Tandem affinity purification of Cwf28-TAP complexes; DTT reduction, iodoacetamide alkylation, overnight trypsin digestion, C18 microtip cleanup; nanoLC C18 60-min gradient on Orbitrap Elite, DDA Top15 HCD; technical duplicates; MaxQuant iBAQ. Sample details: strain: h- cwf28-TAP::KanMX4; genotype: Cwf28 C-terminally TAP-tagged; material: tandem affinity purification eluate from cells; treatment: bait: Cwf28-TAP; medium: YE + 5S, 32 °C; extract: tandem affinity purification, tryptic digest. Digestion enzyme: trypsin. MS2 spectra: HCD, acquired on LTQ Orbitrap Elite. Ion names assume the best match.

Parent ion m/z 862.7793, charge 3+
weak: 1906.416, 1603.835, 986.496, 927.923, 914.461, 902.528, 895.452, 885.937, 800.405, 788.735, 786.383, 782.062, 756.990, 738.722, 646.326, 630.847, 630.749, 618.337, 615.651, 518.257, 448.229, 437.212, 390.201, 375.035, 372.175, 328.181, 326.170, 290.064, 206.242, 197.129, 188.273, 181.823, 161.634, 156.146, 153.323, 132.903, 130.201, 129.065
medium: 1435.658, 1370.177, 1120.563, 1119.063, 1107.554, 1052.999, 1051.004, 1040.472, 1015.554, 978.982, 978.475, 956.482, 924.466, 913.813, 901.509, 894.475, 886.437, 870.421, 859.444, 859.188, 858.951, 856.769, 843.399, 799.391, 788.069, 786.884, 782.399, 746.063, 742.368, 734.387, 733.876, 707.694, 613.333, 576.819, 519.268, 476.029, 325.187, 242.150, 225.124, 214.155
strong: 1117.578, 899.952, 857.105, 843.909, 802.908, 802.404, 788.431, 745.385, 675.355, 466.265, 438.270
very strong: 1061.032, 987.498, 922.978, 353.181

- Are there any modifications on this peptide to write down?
  Yes. Modification(s): cyclisation to pyroglutamate on the N-terminus.

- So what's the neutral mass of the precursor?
  Multiplying (m/z − 1.00728) by 3 gives a neutral mass of 2585.316 Da.

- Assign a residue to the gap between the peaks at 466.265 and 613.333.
  The distance between the peaks is 147.068, which fits the residue mass of phenylalanine (F), 147.068.

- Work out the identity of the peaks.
  internal GA (129.065), a2 (197.129), internal LQ-CO (214.155), b2 (225.124), internal LQ (242.150), a3 (325.187), b3 (353.181), internal IFE (390.201), a4 (438.270), y3 (448.229), b4 (466.265), internal QIFE (518.257), y4 (519.268), y10²⁺ (576.819), b5 (613.333), y5 (618.337), y6 (675.355), y13²⁺ (733.876), b6 (742.368), y20³⁺ (745.385), b14²⁺ (786.383), b14²⁺+i (786.884), y21³⁺ (788.069), y7 (788.431), b7 (799.391), y14²⁺ (802.404), y14²⁺+i (802.908), b15²⁺ (843.399), parent-H2O³⁺ (856.769), parent-NH3³⁺ (857.105), y15²⁺ (858.951), b8 (870.421), y16²⁺ (894.475), b16²⁺ (899.952), y8 (901.509), y17-NH3²⁺ (914.461), y17²⁺ (922.978), b17²⁺ (956.482), y18-NH3²⁺ (978.982), y18²⁺ (987.498), y9 (1015.554), y19²⁺ (1061.032), y20²⁺ (1117.578), b10 (1120.563), y14 (1603.835)

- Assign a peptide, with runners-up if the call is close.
  (-17.03)-QLQIFEGAIHGQEHNLLGVAWSR, probability 99%